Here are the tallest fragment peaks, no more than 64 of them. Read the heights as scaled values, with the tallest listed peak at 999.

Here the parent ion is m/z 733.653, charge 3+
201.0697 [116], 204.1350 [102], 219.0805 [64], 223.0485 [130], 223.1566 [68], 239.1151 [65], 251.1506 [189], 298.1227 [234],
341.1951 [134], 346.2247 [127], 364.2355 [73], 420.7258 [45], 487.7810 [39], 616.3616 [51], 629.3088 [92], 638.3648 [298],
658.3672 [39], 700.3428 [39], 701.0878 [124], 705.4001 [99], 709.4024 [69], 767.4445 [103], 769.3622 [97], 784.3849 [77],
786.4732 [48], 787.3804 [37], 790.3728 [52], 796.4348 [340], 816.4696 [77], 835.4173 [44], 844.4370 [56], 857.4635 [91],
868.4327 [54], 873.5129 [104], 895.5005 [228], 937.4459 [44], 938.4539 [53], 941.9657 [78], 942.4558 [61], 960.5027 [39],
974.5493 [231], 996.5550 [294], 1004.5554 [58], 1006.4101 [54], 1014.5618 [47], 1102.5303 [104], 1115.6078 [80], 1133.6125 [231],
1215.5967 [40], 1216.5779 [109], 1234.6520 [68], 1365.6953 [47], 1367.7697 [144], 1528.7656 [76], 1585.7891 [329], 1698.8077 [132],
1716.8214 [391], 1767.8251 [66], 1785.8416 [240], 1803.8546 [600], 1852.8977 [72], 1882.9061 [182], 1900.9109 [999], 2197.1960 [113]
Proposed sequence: SMPS[+79.9663]MGYMTHTVSAPSLHGK (85%) / S[+79.9663]MPSMGYMTHTVSAPSLHGK (15%)
Monoisotopic mass: 2197.9360 Da | Species: Homo sapiens
Annotation (best match): 204.14 (y2+); 341.20 (y3+); 638.36 (y6+); 709.40 (y7+); 796.43 (y8+); 895.50 (y9+); 996.56 (y10+); 1133.61 (y11+); 1234.65 (y12+); 1365.70 (y13+); 1528.77 (y14+); 1585.79 (y15+); 1716.82 (y16+); 219.08 (b2+); 1115.61 (y11-H2O+); 784.38 (y15-H2O++); 1698.81 (y16-H2O+); 1785.84 (y17-H3PO4+); 1882.91 (y18-H3PO4+); 201.07 (b2-H2O+); 298.12 (b3-H2O+); 223.16 (internal LH-CO); 239.12 (internal TH); 251.15 (internal LH)

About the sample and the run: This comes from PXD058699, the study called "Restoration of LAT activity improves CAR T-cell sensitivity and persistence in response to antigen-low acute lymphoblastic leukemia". Organism(s): Homo sapiens. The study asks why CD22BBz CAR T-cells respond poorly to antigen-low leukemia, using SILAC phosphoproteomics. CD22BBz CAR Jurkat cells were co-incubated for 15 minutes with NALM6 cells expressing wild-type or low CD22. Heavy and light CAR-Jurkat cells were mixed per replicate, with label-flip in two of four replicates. The peptides come from proteins digested with trypsin. What were the spectra measured on? Q Exactive HF-X. Processing: isotope clusters collapsed and converted to charge 1; other peaks left as measured.